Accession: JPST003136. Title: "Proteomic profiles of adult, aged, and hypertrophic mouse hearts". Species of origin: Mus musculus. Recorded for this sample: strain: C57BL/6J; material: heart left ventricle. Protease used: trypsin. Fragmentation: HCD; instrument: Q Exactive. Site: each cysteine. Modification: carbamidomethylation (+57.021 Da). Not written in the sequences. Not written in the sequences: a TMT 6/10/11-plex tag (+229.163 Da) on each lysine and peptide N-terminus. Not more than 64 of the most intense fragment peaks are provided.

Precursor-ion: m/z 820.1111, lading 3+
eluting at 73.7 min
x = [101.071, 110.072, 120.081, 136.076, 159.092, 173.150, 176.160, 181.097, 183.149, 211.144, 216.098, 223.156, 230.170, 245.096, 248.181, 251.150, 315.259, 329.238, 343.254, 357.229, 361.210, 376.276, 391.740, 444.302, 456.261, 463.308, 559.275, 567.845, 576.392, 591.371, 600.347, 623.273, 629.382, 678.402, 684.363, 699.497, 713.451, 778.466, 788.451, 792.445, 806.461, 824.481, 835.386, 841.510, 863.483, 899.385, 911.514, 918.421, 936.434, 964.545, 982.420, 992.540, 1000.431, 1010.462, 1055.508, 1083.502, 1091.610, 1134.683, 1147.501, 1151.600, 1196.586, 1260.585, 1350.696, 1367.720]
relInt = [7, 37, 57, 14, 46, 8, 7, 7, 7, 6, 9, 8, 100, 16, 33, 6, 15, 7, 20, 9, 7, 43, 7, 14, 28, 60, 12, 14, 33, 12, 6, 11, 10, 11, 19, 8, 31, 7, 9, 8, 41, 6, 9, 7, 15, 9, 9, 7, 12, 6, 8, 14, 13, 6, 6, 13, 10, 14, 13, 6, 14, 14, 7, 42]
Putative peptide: ITFSQWVPLMDESYRK
Certainty: confident, 99%
Close rivals: none found
PTMs: only the fixed ones | Molecular formula: C108[13C]8H178N24[15N]2O30S | Cleavages seen: 10 of 15 | Measured neutral mass: 2457.311 Da | Order not fixed by the main ion series: P8-D11, S13-R15
Annotation:
376.276 → y1
391.740 → y4++
911.514 → y5
456.261 → y5++
1367.720 → y9
684.363 → y9++
343.254 → b1
444.302 → b2
591.371 → b3
678.402 → b4
806.461 → b5
992.540 → b6
1091.610 → b7
1350.696 → y9-NH3
788.451 → b5-H2O
315.259 → a1
778.466 → a5
964.545 → a6
101.071 → immonium Q
120.081 → immonium F
136.076 → immonium Y
159.092 → immonium W
230.170 → cleaved tag
Probable second peptide in the scan: MM[+15.9949]DFETFLPM[+15.9949]LQHISK, 3+, precursor 820.09. Ions: y2 463.308, y3 576.392, b3 623.273, y4 713.451, y5 841.510, b5 899.385, b6 1000.431, b7 1147.501, b8 1260.585